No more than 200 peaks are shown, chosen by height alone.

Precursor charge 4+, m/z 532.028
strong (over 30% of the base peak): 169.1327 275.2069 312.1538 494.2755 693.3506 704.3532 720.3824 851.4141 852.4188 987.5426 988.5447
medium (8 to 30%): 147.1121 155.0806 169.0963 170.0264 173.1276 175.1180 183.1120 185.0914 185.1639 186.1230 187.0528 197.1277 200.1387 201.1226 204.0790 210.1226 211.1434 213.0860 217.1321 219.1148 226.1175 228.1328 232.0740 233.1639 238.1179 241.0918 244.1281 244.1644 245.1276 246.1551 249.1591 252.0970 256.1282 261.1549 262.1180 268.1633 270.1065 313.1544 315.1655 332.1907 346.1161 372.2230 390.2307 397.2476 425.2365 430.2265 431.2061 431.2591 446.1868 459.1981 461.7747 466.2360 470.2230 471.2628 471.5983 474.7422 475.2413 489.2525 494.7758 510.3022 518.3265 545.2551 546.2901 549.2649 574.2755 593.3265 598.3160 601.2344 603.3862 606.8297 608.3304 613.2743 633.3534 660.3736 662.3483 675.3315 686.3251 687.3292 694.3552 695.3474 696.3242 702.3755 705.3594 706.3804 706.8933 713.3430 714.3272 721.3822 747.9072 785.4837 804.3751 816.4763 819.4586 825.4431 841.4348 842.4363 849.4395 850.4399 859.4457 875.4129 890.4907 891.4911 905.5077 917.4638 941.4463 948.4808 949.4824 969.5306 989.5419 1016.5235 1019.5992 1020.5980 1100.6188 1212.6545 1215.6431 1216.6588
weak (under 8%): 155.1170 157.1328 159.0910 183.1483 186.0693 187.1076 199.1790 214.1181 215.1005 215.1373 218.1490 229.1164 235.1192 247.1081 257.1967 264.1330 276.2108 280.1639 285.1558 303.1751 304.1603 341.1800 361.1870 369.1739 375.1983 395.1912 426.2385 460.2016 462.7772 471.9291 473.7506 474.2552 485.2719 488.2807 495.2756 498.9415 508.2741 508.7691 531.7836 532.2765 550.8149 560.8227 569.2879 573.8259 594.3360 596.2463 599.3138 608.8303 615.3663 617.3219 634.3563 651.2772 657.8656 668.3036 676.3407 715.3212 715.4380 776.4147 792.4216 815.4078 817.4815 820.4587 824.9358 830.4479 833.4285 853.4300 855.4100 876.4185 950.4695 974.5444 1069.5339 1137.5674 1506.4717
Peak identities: 147.1121: y1 +K | 275.2069: y2 +K | 390.2307: y3 +D | 518.3265: y4 +K | 633.3534: y5 +D | 720.3824: y6 +S | 819.4586: y7 +V | 890.4907: y8 +A | 987.5426: y9 +P | 494.2755: y9^2+ | 1100.6188: y10 +L | 550.8149: y10^2+ | 1215.6431: y11 +D | 608.3304: y11^2+ | 657.8656: y12^2+ +V | 471.2628: y13^3+ +P | 232.0740: b2 +GC(pam) | 346.1161: b3 +N | 459.1981: b4 +L | 613.2743: b6 +PG | 714.3272: b7 +T | 257.1967: y2-H2O | 372.2230: y3-H2O | 187.1076: y3-NH3^2+ | 702.3755: y6-H2O | 969.5306: y9-H2O | 485.2719: y9-H2O^2+ | 747.9072: y14-H2O^2+ | 776.4147: y15-H2O^2+ | 825.4431: y16-NH3^2+ | 596.2463: b6-NH3 | 204.0790: a2 | 431.2061: a4 | 686.3251: a7 | 238.1179: internal PGT-H2O | 256.1282: internal PGT | 268.1633: internal LPG | 312.1538: internal PVD | 425.2365: internal PVDL | 430.2265: internal VSDK | 446.1868: internal SDKD | 470.2230: internal PAVSD | 593.3265: internal PVDLPA | 598.3160: internal PAVSDK | 276.2108: y2 isotope | 313.1544: internal PVD isotope | 426.2385: internal PVDL isotope | 460.2016: b4 isotope | 471.5983: y13^3+ isotope | 471.9291: y13^3+ 2nd isotope | 494.7758: y9^2+ isotope | 495.2756: y9^2+ 2nd isotope | 599.3138: internal PAVSDK isotope | 608.8303: y11^2+ isotope | 634.3563: y5 isotope | 687.3292: a7 isotope | 721.3822: y6 isotope | 820.4587: y7 isotope | 891.4911: y8 isotope | 988.5447: y9 isotope | 989.5419: y9 2nd isotope
Putative IDs:
- GC(pam)NLPGTPVDLPAVSDKDKK (fair)

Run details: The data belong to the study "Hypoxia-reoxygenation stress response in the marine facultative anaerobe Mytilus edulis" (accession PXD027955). Sampled organism(s): Mytilus edulis. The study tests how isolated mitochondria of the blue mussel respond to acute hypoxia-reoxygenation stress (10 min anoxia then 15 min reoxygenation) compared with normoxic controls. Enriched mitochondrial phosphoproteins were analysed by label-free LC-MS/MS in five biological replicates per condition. The sample: material: digestive gland mitochondria; extract: phosphoprotein enrichment; treatment: hypoxia-reoxygenation (10 min anoxia, 15 min reoxygenation). Protein cleavage by trypsin. Acquisition instrument: Q Exactive.